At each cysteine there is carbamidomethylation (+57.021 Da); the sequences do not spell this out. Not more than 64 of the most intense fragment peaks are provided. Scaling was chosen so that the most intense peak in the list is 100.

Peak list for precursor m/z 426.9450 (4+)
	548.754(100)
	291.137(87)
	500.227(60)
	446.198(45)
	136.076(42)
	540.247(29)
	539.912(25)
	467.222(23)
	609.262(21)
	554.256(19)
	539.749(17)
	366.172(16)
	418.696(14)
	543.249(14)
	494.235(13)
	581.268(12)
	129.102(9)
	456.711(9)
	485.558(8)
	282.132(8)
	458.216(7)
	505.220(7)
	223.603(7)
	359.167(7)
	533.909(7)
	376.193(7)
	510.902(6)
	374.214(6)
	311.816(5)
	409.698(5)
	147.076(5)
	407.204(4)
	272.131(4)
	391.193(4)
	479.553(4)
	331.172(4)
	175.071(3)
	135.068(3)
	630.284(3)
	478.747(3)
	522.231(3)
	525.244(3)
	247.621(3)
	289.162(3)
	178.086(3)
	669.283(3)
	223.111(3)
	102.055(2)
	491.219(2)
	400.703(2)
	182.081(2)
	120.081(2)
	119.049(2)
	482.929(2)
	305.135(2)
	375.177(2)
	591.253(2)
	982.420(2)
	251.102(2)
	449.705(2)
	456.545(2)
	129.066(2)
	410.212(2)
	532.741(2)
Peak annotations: 182.081 [y1 +Y], 554.256 [y4 +TRD], 669.283 [y5 +D], 456.711 [y7(2+) +SR], 500.227 [y8(2+) +S], 548.754 [y9(2+) +P], 366.172 [y9(3+)], 630.284 [y10(2+) +Y], 510.902 [y12(3+) +RD], 539.912 [y13(3+) +S], 175.071 [b2 +SS], 331.172 [b3 +R], 446.198 [b4 +D], 223.603 [b4(2+)], 609.262 [b5 +Y], 305.135 [b5(2+)], 982.420 [y8-NH3], 491.219 [y8-H2O(2+)], 539.749 [y9-H2O(2+)], 591.253 [b5-H2O], 147.076 [a2], 581.268 [a5], 359.167 [int(SRD)], 522.231 [int(SRDY)], 543.249 [int(PSSRD)], 136.076 [immonium Y], 540.247 [y13(3+) M+1]
Leading candidate: SSRDYPSSRDTRDY (almost certain)
PTMs: none; Molecular formula: C69H105N23O28; Calculated mass: 1703.7499 Da; Intensity explained: 63%; Backbone bonds with an ion: 10 of 13; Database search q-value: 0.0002; Observed mass: 1703.751 Da; Order not shown by the fragments: S8-R9, T11-D13

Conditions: This sample is of Homo sapiens origin. Sample details: material: prefrontal cortex, sarkosyl-insoluble filament extract; clinical group: FTLD-TDP type C; extract: sarkosyl-insoluble, chymotrypsin digest; fraction: 1. Digestion: chymotrypsin. Acquisition: HCD on Q Exactive Plus.